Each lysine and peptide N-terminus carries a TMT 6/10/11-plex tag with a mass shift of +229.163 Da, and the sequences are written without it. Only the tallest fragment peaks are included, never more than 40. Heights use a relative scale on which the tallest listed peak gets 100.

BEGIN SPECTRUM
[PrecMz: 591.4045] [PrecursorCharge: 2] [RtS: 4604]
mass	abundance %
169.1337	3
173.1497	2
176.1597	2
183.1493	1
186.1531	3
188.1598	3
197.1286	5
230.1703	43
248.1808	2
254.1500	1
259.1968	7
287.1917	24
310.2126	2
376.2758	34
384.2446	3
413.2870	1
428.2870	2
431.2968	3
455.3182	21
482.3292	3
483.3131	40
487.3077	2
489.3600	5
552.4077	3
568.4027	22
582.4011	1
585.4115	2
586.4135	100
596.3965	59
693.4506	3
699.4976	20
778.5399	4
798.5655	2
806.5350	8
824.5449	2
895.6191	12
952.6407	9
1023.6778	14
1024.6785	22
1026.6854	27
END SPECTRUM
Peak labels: 376.2758 y1+, 489.3600 y2+, 586.4135 y3+, 699.4976 y4+, 798.5655 y5+, 895.6191 y6+, 287.1917 b1+, 384.2446 b2+, 483.3131 b3+, 596.3965 b4+, 693.4506 b5+, 806.5350 b6+, 568.4027 y3-H2O+, 259.1968 a1+, 455.3182 a3+, 778.5399 a6+, 582.4011 precursor-H2O++, 169.1337 internal PV-CO, 197.1286 internal PV, 310.2126 internal PVL, 230.1703 tag ion
Likeliest peptide: GPVLPIK (99%)
Chemical formula: C51[13C]8H102N10[15N]2O12
Calculated monoisotopic mass: 1180.7949 Da
Precursor error: -0.4 ppm
Intensity explained: 80%
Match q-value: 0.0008
Measured neutral mass: 1180.794 Da
Residues whose order the peaks leave open: none

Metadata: The origin of the sample is Drosophila melanogaster. Recorded for this sample: run type: fraction series; strain: w1118; material: thorax (skeletal muscle), male; mixed conditions: age 1 week and 8 weeks; fraction: 7. Protease used: trypsin. Instrument: Orbitrap Fusion, HCD.